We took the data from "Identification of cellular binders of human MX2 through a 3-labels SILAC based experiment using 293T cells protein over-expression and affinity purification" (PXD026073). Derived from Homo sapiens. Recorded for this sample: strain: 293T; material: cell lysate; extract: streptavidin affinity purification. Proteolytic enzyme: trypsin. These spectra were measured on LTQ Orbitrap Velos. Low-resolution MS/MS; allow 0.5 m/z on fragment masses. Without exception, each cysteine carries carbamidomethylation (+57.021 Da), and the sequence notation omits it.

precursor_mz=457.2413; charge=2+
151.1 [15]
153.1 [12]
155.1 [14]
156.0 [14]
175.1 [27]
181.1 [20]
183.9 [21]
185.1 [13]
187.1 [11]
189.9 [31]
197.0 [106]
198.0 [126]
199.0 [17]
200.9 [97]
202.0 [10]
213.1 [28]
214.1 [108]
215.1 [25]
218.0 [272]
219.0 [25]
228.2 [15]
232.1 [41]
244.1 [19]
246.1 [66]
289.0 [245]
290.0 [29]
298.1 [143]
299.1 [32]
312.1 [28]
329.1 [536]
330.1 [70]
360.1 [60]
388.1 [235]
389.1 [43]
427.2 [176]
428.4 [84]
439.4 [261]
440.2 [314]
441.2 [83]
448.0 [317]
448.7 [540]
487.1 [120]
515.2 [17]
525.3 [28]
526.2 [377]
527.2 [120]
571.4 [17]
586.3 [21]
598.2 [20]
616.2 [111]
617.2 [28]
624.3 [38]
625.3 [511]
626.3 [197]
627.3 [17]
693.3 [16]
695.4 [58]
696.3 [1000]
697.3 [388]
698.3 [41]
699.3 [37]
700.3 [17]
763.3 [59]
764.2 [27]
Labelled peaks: 298.1 (y2 +FK[Label:2H(4)]), 427.2 (y3 +E), 526.2 (y4 +V), 625.3 (y5 +V), 696.3 (y6 +A), 218.0 (b2 +GC), 289.0 (b3 +A), 388.1 (b4 +V), 487.1 (b5 +V), 616.2 (b6 +E), 763.3 (b7 +F), 200.9 (b2-NH3), 189.9 (a2), 360.1 (a4), 448.0 (p-H2O++), 389.1 (b4 isotope), 527.2 (y4 isotope), 617.2 (b6 isotope), 626.3 (y5 isotope), 697.3 (y6 isotope), 764.2 (b7 isotope)
Shortlist:
1. GCAVVEFK[Label:2H(4)] (confidence 0.99)
Chemical formula: C40H60[2H]4N10O12S
Monoisotopic mass: 912.4677 Da
Bond coverage: 6 of 7